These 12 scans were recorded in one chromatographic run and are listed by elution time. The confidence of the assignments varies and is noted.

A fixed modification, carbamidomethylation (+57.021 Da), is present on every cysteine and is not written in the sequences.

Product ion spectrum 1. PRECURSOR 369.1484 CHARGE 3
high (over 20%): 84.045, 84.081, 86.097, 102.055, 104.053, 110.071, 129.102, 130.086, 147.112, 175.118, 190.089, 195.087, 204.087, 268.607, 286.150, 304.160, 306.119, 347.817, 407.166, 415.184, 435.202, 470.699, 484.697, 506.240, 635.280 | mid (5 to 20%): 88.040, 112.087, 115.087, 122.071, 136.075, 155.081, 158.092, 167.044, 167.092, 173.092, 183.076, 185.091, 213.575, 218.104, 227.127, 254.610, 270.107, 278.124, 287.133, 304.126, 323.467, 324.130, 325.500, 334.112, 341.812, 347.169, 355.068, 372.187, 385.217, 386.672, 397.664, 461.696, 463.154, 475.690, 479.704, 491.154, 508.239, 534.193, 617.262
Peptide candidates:
- M(+15.99)EGHEAMER [good, 90%]
Organism: Homo sapiens | Neutral mass: 1104.423 Da
Annotated peaks: 175.118: y1+ | 304.160: y2+ | 435.202: y3+ | 218.104: y3++ | 506.240: y4+ | 635.280: y5+ | 386.672: y6++ | 415.184: y7++ | 479.704: y8++ | 158.092: y1-NH3+ | 286.150: y2-H2O+ | 287.133: y2-NH3+ | 470.699: y8-H2O++ | 270.107: b3-CH4SO+ | 407.166: b4-CH4SO+ | 347.817: precursor-CH4SO+++ | 167.092: internal GH-CO | 195.087: internal GH | 306.119: internal EGH-H2O | 324.130: internal EGH | 84.045: immonium E-H2O | 102.055: immonium E | 104.053: immonium M | 110.071: immonium H | 112.087: immonium R-NH3

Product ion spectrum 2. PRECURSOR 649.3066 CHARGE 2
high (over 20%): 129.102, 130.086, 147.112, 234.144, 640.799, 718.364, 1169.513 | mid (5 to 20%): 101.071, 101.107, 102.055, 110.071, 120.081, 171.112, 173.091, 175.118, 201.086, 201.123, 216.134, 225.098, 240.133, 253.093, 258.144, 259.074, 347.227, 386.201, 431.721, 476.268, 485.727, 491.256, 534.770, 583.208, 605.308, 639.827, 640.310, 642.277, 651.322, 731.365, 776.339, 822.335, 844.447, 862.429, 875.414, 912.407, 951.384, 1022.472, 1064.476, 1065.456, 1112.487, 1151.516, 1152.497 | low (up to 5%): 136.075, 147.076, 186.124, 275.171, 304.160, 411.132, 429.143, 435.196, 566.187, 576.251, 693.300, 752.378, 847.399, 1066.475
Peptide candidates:
- KGAECFEELSK [firm, 99%]
Organism: Homo sapiens | Neutral mass: 1296.599 Da
Annotated peaks: 147.112: y1+ | 234.144: y2+ | 347.227: y3+ | 476.268: y4+ | 605.308: y5+ | 752.378: y6+ | 912.407: y7+ | 1112.487: y9+ | 1169.513: y10+ | 186.124: b2+ | 386.201: b4+ | 693.300: b6+ | 822.335: b7+ | 951.384: b8+ | 1064.476: b9+ | 576.251: b10++ | 129.102: y1-H2O+ | 130.086: y1-NH3+ | 216.134: y2-H2O+ | 240.133: b3-NH3+ | 101.107: a1+ | 640.799: precursor-NH3++ | 173.091: internal AE-CO | 201.086: internal AE | 201.123: internal LS | 566.187: internal ECFE | 102.055: immonium E | 120.081: immonium F

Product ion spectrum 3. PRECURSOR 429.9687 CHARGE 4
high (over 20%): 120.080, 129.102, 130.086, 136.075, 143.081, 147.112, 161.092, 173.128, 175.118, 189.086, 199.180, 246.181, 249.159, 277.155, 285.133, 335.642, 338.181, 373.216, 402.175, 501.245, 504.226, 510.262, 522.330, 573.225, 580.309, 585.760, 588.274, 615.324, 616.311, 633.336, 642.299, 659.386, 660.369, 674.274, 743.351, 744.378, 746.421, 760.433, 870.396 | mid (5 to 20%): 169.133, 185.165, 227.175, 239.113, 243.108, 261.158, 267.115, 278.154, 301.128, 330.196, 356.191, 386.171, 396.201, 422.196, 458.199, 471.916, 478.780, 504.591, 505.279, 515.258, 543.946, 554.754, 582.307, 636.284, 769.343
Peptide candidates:
- STDDRGEPVTHYLVK [firm, 99%]
Organism: Homo sapiens | Neutral mass: 1715.846 Da
Annotated peaks: 147.112: y1+ | 246.181: y2+ | 522.330: y4+ | 659.386: y5+ | 330.196: y5++ | 760.433: y6+ | 478.780: y8++ | 471.916: y12+++ | 510.262: y13+++ | 543.946: y14+++ | 189.086: b2+ | 129.102: y1-H2O+ | 130.086: y1-NH3+ | 161.092: a2+ | 338.181: internal VTH | 402.175: internal THY | 458.199: internal DRGE | 501.245: internal VTHY | 515.258: internal THYL | 136.075: immonium Y

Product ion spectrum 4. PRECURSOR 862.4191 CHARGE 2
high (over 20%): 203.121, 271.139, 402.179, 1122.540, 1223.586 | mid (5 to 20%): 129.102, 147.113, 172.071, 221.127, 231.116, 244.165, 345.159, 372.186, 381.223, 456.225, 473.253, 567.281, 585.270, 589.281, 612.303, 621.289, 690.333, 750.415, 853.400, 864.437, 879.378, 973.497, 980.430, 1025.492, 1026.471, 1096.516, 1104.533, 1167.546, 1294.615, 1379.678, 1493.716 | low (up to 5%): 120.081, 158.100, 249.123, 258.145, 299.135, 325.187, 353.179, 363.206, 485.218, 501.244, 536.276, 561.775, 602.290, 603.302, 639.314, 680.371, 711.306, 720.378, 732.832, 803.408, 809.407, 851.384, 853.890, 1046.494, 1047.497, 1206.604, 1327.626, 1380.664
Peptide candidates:
- MVNGVTPSEELGEHPK [firm, 99%]
Organism: Homo sapiens | Neutral mass: 1722.824 Da
Annotated peaks: 147.113: y1+ | 244.165: y2+ | 381.223: y3+ | 567.281: y5+ | 680.371: y6+ | 809.407: y7+ | 1025.492: y9+ | 1122.540: y10+ | 561.775: y10++ | 1223.586: y11+ | 612.303: y11++ | 1379.678: y13+ | 690.333: y13++ | 1493.716: y14+ | 231.116: b2+ | 345.159: b3+ | 402.179: b4+ | 501.244: b5+ | 602.290: b6+ | 129.102: y1-H2O+ | 1104.533: y10-H2O+ | 603.302: y11-H2O++ | 585.270: b6-NH3+ | 203.121: a2+ | 473.253: a5+ | 853.400: precursor-H2O++ | 172.071: internal NG | 258.145: internal GVT | 271.139: internal VNG | 372.186: internal NGVT

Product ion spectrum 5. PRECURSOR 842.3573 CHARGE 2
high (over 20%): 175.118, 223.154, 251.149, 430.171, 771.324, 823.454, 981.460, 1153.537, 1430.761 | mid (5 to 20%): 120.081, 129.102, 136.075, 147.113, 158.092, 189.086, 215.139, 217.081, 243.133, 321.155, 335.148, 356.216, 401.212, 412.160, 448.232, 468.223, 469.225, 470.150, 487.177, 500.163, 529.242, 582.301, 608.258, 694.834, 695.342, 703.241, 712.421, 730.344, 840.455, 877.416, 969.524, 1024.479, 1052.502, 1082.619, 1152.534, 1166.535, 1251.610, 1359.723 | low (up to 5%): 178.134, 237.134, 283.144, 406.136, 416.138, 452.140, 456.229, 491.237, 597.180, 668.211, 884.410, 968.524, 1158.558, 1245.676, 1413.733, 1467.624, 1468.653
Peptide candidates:
- SEN(+0.98)GENAPIYCICR [firm, 99%]
Organism: Homo sapiens | Neutral mass: 1682.700 Da
Annotated peaks: 175.118: y1+ | 335.148: y2+ | 448.232: y3+ | 608.258: y4+ | 771.324: y5+ | 884.410: y6+ | 981.460: y7+ | 491.237: y7++ | 1052.502: y8+ | 1166.535: y9+ | 1467.624: y12+ | 217.081: b2+ | 158.092: y1-NH3+ | 500.163: b5-H2O+ | 189.086: a2+ | 416.138: internal N(+0.98)GEN | 136.075: immonium Y

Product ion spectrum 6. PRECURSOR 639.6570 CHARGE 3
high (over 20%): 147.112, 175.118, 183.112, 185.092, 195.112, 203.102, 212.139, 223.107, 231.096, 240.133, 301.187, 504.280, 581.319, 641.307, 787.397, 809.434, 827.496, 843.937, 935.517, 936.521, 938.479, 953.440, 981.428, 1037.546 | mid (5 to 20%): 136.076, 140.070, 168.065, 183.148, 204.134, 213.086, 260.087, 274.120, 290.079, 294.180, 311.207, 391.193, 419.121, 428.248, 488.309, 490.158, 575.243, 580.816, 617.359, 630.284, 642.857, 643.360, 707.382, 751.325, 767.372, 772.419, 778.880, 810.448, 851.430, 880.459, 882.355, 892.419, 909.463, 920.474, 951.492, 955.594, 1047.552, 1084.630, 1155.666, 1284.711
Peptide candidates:
- TEICEEAEKPLIISER [firm, 99%]
Organism: Homo sapiens | Neutral mass: 1915.949 Da
Annotated peaks: 175.118: y1+ | 391.193: y3+ | 504.280: y4+ | 617.359: y5+ | 827.496: y7+ | 955.594: y8+ | 1084.630: y9+ | 1155.666: y10+ | 1284.711: y11+ | 642.857: y11++ | 707.382: y12++ | 787.397: y13++ | 843.937: y14++ | 231.096: b2+ | 778.880: y13-NH3++ | 213.086: b2-H2O+ | 203.102: a2+ | 419.121: internal CEE | 490.158: internal CEEA | 643.360: y11++ iso1

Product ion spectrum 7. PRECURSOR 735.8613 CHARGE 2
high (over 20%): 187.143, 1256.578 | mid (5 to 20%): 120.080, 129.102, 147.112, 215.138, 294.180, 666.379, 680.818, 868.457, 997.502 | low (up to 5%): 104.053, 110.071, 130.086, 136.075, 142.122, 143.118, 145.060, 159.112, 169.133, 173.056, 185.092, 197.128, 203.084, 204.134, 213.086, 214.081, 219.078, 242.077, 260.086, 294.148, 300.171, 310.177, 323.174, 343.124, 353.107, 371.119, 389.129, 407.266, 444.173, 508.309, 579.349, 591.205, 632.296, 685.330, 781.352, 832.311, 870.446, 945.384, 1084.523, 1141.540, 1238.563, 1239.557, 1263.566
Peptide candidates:
- TLN(+0.98)GSEMASATLFK [firm, 99%]
Organism: Homo sapiens | Neutral mass: 1469.708 Da
Annotated peaks: 147.112: y1+ | 294.180: y2+ | 407.266: y3+ | 508.309: y4+ | 579.349: y5+ | 666.379: y6+ | 868.457: y8+ | 997.502: y9+ | 1084.523: y10+ | 1141.540: y11+ | 1256.578: y12+ | 685.330: y13++ | 215.138: b2+ | 129.102: y1-H2O+ | 130.086: y1-NH3+ | 1238.563: y12-H2O+ | 1239.557: y12-NH3+ | 197.128: b2-H2O+ | 945.384: b10-H2O+ | 187.143: a2+ | 145.060: internal GS | 173.056: internal N(+0.98)G | 203.084: internal MA | 242.077: internal N(+0.98)GS-H2O | 260.086: internal N(+0.98)GS | 389.129: internal N(+0.98)GSE | 104.053: immonium M | 120.080: immonium F

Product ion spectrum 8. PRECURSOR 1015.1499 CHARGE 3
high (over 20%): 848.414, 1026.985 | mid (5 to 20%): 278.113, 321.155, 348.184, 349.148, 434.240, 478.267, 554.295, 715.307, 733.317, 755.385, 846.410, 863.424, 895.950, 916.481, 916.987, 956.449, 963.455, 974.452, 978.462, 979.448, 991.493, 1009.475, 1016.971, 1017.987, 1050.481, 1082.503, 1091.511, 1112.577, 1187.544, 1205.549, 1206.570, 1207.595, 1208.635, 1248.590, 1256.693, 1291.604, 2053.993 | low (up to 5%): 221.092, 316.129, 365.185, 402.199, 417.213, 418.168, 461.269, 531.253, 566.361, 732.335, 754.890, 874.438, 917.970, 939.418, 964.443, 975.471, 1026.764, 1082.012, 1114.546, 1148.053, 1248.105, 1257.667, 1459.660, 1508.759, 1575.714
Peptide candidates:
- GYGALSSNLQPPASLQTGNHSN(+0.98)GPTDLSMK [firm, 99%]
Organism: Homo sapiens | Neutral mass: 3042.428 Da
Annotated peaks: 365.185: y3+ | 478.267: y4+ | 848.414: y8+ | 963.455: y9+ | 1050.481: y10+ | 1187.544: y11+ | 1459.660: y14+ | 978.462: y19++ | 1026.985: y20++ | 1248.105: y24++ | 1291.604: y25++ | 221.092: b2+ | 278.113: b3+ | 349.148: b4+ | 863.424: b9+ | 991.493: b10+ | 1017.987: y20-H2O++ | 1082.012: y21-H2O++ | 1082.503: y21-NH3++ | 531.253: b6-H2O+ | 732.335: b8-H2O+ | 733.317: b8-NH3+ | 846.410: b9-NH3+ | 974.452: b10-NH3+ | 321.155: a4+ | 1009.475: precursor-NH3+++ | 402.199: internal LSSN

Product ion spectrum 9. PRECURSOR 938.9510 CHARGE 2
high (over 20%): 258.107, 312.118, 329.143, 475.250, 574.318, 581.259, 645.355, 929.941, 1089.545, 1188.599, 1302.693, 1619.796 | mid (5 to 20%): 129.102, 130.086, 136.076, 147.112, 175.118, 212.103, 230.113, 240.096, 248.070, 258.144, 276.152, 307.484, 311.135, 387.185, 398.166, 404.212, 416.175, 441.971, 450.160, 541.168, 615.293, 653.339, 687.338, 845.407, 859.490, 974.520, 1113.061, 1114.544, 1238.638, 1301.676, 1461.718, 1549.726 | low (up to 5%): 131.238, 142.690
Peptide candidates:
- QEASCLVDDTLAVAQEK [firm, 99%]
Organism: Homo sapiens | Neutral mass: 1875.887 Da
Annotated peaks: 147.112: y1+ | 276.152: y2+ | 404.212: y3+ | 475.250: y4+ | 574.318: y5+ | 645.355: y6+ | 859.490: y8+ | 974.520: y9+ | 1089.545: y10+ | 1188.599: y11+ | 1301.676: y12+ | 1461.718: y13+ | 1619.796: y15+ | 258.107: b2+ | 329.143: b3+ | 416.175: b4+ | 129.102: y1-H2O+ | 130.086: y1-NH3+ | 258.144: y2-H2O+ | 387.185: y3-NH3+ | 240.096: b2-H2O+ | 311.135: b3-H2O+ | 312.118: b3-NH3+ | 398.166: b4-H2O+ | 230.113: a2+ | 929.941: precursor-H2O++ | 248.070: internal SC

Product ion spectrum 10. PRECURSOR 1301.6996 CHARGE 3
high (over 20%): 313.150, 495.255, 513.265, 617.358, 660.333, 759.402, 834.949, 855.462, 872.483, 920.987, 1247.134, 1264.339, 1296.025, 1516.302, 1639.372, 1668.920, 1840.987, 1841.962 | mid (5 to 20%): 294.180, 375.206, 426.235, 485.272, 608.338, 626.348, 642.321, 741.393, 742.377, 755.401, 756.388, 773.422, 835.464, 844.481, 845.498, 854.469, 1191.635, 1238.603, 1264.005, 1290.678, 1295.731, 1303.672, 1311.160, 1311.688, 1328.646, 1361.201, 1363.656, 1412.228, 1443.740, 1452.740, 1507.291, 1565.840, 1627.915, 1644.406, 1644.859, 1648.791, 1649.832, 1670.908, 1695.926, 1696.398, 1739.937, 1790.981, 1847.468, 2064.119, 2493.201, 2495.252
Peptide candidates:
- IPNTSLFVPLTVKPQGPSADGDVGAELTRPLDKNEVK [good, 90%]
Organism: Homo sapiens | Neutral mass: 3902.077 Da
Annotated peaks: 617.358: y5+ | 1668.920: y15+ | 1840.987: y17+ | 920.987: y17++ | 1247.134: y24++ | 1311.160: y25++ | 1516.302: y29++ | 1565.840: y30++ | 1639.372: y31++ | 1695.926: y32++ | 1264.005: y36+++ | 426.235: b4+ | 513.265: b5+ | 626.348: b6+ | 773.422: b7+ | 872.483: b8+ | 1295.731: y11-NH3+ | 1238.603: y24-NH3++ | 1507.291: y29-H2O++ | 495.255: b5-H2O+ | 608.338: b6-H2O+ | 755.401: b7-H2O+ | 756.388: b7-NH3+ | 854.469: b8-H2O+ | 855.462: b8-NH3+ | 485.272: a5+ | 1296.025: precursor-NH3+++ | 313.150: internal PNT | 660.333: internal PNTSLF | 1264.339: y36+++ iso1

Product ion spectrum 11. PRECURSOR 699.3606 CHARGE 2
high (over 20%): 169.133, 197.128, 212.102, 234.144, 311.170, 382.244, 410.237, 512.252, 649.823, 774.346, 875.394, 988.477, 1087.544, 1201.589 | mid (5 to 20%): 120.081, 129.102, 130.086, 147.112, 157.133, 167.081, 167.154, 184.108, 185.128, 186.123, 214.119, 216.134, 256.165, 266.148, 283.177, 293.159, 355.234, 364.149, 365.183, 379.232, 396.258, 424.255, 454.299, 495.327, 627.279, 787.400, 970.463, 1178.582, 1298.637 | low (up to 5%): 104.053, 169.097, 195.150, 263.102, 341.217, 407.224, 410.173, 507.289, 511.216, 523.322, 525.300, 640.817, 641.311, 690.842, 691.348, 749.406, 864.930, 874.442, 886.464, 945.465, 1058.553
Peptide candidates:
- VPNVLTFDFMSK [firm, 99%]
Organism: Homo sapiens | Neutral mass: 1396.707 Da
Annotated peaks: 147.112: y1+ | 234.144: y2+ | 365.183: y3+ | 512.252: y4+ | 627.279: y5+ | 774.346: y6+ | 875.394: y7+ | 988.477: y8+ | 1087.544: y9+ | 1201.589: y10+ | 1298.637: y11+ | 649.823: y11++ | 197.128: b2+ | 311.170: b3+ | 410.237: b4+ | 523.322: b5+ | 886.464: b8+ | 129.102: y1-H2O+ | 130.086: y1-NH3+ | 216.134: y2-H2O+ | 970.463: y8-H2O+ | 640.817: y11-H2O++ | 641.311: y11-NH3++ | 293.159: b3-H2O+ | 169.133: a2+ | 283.177: a3+ | 382.244: a4+ | 495.327: a5+ | 690.842: precursor-NH3++ | 184.108: internal PN-CO | 186.123: internal NV-CO | 212.102: internal PN | 214.119: internal NV | 263.102: internal FD | 364.149: internal TFD | 424.255: internal PNVL | 511.216: internal TFDF | 525.300: internal PNVLT | 104.053: immonium M | 120.081: immonium F | 691.348: precursor-NH3++ iso1

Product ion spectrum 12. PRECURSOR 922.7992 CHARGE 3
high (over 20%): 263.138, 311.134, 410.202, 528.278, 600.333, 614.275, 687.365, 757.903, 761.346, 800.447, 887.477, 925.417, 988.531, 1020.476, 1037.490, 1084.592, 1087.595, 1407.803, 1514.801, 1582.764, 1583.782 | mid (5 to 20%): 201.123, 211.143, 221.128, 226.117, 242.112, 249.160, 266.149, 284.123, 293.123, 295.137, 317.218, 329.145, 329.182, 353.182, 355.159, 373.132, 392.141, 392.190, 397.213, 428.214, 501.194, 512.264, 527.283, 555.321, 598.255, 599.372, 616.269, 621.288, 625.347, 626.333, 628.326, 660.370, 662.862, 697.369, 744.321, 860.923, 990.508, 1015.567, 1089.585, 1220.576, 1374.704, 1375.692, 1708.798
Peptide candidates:
- N(+0.98)EQQLFYISQPGSSVVTSLSPGEAVK [tentative, 50%]
- NEQ(+0.98)QLFYISQPGSSVVTSLSPGEAVK [tentative, 40%]
- NEQQ(+0.98)LFYISQPGSSVVTSLSPGEAVK [speculative, 5%]
Same sequence; the site is what is uncertain.
Organism: Homo sapiens | Neutral mass: 2765.376 Da
Annotated peaks, assuming the first: 317.218: y3+ | 600.333: y6+ | 687.365: y7+ | 800.447: y8+ | 887.477: y9+ | 988.531: y10+ | 1087.595: y11+ | 1514.801: y16+ | 757.903: y16++ | 373.132: b3+ | 501.194: b4+ | 614.275: b5+ | 761.346: b6+ | 1037.490: b8+ | 744.321: b6-NH3+ | 201.123: internal IS | 226.117: internal QP | 242.112: internal PGS | 284.123: internal PGE | 329.145: internal PGSS | 329.182: internal ISQ | 355.159: internal PGEA | 428.214: internal PGSSV | 527.283: internal PGSSVV

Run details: The sample was taken from Homo sapiens. Recorded for this sample: strain: K562; treatment: none (nuclear proteome); extract: nuclear extract, FASP digest; method: label-free, SAX fractionation; fraction: SAX pH 8. Enzymatic digestion was performed using trypsin. Fragmentation by HCD.